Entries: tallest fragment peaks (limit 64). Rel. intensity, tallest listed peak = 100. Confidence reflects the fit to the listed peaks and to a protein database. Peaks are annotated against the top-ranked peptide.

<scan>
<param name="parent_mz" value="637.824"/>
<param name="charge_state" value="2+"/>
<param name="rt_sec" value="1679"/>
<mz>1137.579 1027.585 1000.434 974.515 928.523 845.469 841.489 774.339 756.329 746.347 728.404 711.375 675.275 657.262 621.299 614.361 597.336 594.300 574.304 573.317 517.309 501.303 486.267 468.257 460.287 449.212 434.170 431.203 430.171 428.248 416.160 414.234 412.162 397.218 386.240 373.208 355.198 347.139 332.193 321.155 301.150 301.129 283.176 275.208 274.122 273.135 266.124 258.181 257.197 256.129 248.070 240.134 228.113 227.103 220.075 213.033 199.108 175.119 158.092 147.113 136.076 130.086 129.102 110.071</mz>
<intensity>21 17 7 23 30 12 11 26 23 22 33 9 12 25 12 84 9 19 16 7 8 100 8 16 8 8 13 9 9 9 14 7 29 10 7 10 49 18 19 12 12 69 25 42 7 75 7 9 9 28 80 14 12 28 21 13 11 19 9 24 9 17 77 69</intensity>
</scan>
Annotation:
ion	m/z
y1 +K	147.113
y3 +NA	332.193
y4 +K	460.287
y5 +G	517.309
y6 +P	614.361
y7 +N	728.404
y8 +L	841.489
y9 +S	928.523
y10 +V	1027.585
b2 +SC(cam)	248.070
b3 +V	347.139
b4 +S	434.170
y1-H2O	129.102
y1-NH3	130.086
y6-NH3	597.336
y7-NH3	711.375
b4-H2O	416.160
a2	220.075
internal-PGK	283.176
internal-NPGK	397.218
internal-VSLN	414.234
internal-PGKNA	468.257
What it could be:
1) SC(cam)VSLNPGKNAK | 90%
Modified residues: carbamidomethylation on C2 | Formula: C52H91N17O18S | Calculated mass: 1273.6449 Da | Bond coverage: 9 of 11 | Species: Homo sapiens | Residues the ladder does not order: S1-C2, N10-A11
Probably co-isolated: HYEGSTVPEKK (2+), giving y2 275.208, b2 301.129, b3 430.171, y4 501.303, b6 675.275, b7 774.339, y8 845.469, y9 974.515, b9 1000.434, y10 1137.579

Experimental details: Material from Homo sapiens was analysed. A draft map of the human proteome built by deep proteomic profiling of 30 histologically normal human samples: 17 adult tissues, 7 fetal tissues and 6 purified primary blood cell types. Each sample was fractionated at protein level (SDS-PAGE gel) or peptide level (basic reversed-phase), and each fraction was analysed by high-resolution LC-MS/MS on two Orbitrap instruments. Sample conditions: clinical group: histologically normal; time: adult; material: gallbladder; extract: basic reversed-phase peptide fractionation; method: basic reversed-phase fractionation, LTQ Orbitrap Elite; fraction: 21. The protease here was trypsin. Fragmentation technique: HCD.